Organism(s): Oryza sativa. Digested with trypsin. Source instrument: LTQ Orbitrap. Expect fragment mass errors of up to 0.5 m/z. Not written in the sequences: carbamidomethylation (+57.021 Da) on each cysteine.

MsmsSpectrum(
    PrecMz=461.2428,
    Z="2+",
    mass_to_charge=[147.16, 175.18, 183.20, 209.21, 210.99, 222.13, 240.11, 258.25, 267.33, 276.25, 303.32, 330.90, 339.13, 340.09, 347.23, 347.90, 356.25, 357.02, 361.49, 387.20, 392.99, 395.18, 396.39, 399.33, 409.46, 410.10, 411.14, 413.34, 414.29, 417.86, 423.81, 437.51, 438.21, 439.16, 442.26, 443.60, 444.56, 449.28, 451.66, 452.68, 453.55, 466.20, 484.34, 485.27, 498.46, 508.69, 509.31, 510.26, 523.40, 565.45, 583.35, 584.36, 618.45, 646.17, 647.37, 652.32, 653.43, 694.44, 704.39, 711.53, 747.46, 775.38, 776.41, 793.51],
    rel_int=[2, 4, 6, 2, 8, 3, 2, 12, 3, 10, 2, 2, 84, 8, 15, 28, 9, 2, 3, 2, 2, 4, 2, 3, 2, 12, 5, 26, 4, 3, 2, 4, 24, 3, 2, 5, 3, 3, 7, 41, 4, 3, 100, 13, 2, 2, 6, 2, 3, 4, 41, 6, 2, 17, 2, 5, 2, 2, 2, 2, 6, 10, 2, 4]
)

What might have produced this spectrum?
(pyro)-QVQVAHEK (0.99)

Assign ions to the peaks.
y4 at 484.34, b3 at 339.13, precursor-H2O²⁺ at 452.68, y5 at 583.35, y3 at 413.34, b4 at 438.21, b6 at 646.17, y6-H2O²⁺ at 347.23, y4 iso1 at 485.27, y2-H2O at 258.25, b7 at 775.38, y2 at 276.25, y6²⁺ at 356.25, b2 at 210.99, b5 at 509.31, y5 iso1 at 584.36, a2 at 183.20, y3-H2O at 395.18, y7-NH3 at 793.51, y3 iso1 at 414.29, y5-H2O at 565.45, y4-H2O at 466.20, b4 iso1 at 439.16, b7 iso1 at 776.41, y6-NH3 at 694.44, y6 at 711.53, b6 iso1 at 647.37, y1 at 147.16, b5 iso1 at 510.26

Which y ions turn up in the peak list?
y1, y2, y3, y4, y5 and y6.

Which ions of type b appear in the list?
b2, b3, b4, b5, b6 and b7.